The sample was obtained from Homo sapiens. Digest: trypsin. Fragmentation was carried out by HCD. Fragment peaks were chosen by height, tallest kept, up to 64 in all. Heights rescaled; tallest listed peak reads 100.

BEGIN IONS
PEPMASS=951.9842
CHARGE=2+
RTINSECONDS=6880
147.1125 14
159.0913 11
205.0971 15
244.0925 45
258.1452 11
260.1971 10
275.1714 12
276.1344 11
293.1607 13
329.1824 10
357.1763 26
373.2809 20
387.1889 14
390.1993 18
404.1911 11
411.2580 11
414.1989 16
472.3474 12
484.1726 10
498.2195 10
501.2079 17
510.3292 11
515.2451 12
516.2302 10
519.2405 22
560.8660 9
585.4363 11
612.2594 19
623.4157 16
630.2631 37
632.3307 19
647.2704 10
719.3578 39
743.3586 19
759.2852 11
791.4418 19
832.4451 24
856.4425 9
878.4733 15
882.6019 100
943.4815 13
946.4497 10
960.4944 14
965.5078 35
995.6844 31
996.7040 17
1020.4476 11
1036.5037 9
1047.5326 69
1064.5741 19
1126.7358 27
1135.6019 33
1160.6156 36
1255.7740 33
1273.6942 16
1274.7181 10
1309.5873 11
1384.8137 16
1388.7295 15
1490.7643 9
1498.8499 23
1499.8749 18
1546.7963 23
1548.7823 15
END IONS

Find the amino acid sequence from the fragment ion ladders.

A precursor at m/z 951.9842 with charge 2+ means a neutral mass of 1901.954 Da.

The y series goes from the C-terminus, and its starting value is water plus a proton (19.018):
y1 147.1125: +128.0947 = K
y2 275.1714: +128.0589 = Q
y3 390.1993: +115.0279 = D
y4 519.2405: +129.0412 = E
y5 632.3307: +113.0902 = L/I
y6 719.3578: +87.0271 = S
y7 832.4451: +113.0873 = L/I
y8 960.4944: +128.0493 = Q
y9 1047.5326: +87.0382 = S
y10 1160.6156: +113.0830 = L/I
y11 1273.6942: +113.0786 = L/I
y12 1388.7295: +115.0353 = D
y14 1546.7963: +158.0668 = a gap consistent with A + S, or G + T
Last y ion to MH+: 356.16 = a gap of unknown composition

b ions: N-terminus first, starting mass one proton (1.007):
b2 244.0925: +243.0852 = a gap consistent with D + Q, or E + N, or G + W
b3 357.1763: +113.0838 = L/I
b4 414.1989: +57.0226 = G
b5 515.2451: +101.0462 = T
b7 743.3586: +228.1135 = a gap consistent with D + L/I, or E + V
b8 856.4425: +113.0839 = L/I
b9 943.4815: +87.0390 = S

What the steps support is [243.0852 Da]LGTDLLSQLSLEDQK; they leave the rest open. Any L could be I.

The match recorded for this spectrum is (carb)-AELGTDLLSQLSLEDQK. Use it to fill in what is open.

- (carb)-AE: calculated 243.086, observed 243.0852
The peptide's calculated mass is 1901.958 Da.

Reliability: almost certain
Annotated peaks: y1+ 147.1125, b2+ 244.0925, y2-NH3+ 258.1452, y2+ 275.1714, a3+ 329.1824, b3+ 357.1763, internal LGTD 387.1889, y3+ 390.1993, b4+ 414.1989, b5+ 515.2451, y4+ 519.2405, b6-H2O+ 612.2594, y5+ 632.3307, y6+ 719.3578, b7+ 743.3586, y7+ 832.4451, b8+ 856.4425, b9+ 943.4815, y8+ 960.4944, y9+ 1047.5326, y10+ 1160.6156, y11+ 1273.6942, y12+ 1388.7295, y14+ 1546.7963